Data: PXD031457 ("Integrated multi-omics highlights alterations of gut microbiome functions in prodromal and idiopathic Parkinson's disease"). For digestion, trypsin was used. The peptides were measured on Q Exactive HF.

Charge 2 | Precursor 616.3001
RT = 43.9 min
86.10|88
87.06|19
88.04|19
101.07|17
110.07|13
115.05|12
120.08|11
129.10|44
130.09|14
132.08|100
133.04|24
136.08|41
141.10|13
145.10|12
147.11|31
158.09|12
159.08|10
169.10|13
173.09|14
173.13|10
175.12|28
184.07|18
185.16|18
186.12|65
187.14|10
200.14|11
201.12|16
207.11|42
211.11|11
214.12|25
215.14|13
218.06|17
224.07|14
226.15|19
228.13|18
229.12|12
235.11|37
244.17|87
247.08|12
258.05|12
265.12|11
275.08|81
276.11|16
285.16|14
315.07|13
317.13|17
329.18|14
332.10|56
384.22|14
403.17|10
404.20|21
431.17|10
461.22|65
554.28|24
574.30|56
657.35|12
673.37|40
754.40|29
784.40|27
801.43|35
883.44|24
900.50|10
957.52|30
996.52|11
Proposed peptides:
  NC[Carbamidomethyl]GVQVIGC[Carbamidomethyl]PK [almost certain]
Chemical formula: C50H86N16O16S2
Error: +0.6 ppm
Intensity explained: 56%
Bond coverage: 9 of 10
Neutral mass: 1230.586 Da
Marked peaks:
86.10|88 <imm(L/I)>
87.06|19 <a1>
88.04|19 <?>
101.07|17 <imm(Q)>
110.07|13 <?>
115.05|12 <?>
120.08|11 <?>
129.10|44 <y1-H2O>
130.09|14 <y1-NH3>
132.08|100 <?>
133.04|24 <imm(C(cam))>
136.08|41 <?>
141.10|13 <?>
145.10|12 <?>
147.11|31 <y1>
158.09|12 <?>
159.08|10 <?>
169.10|13 <?>
173.09|14 <?>
173.13|10 <?>
175.12|28 <?>
184.07|18 <?>
185.16|18 <?>
186.12|65 <?>
187.14|10 <?>
200.14|11 <int(VQ-CO)>
201.12|16 <?>
207.11|42 <?>
211.11|11 <?>
214.12|25 <?>
215.14|13 <?>
218.06|17 <int(C[Carbamidomethyl]G)>
224.07|14 <?>
226.15|19 <y2-H2O>
228.13|18 <int(VQ)>
229.12|12 <?>
235.11|37 <?>
244.17|87 <y2>
247.08|12 <a2>
258.05|12 <b2-NH3>
265.12|11 <?>
275.08|81 <b2>
276.11|16 <?>
285.16|14 <int(GVQ)>
315.07|13 <b3-NH3>
317.13|17 <int(C[Carbamidomethyl]GV)>
329.18|14 <?>
332.10|56 <b3>
384.22|14 <int(GVQV)>
403.17|10 <a4>
404.20|21 <y3>
431.17|10 <b4>
461.22|65 <y4>
554.28|24 <?>
574.30|56 <y5>
657.35|12 <?>
673.37|40 <y6>
754.40|29 <?>
784.40|27 <y7-NH3>
801.43|35 <y7>
883.44|24 <?>
900.50|10 <y8>
957.52|30 <y9>
996.52|11 <?>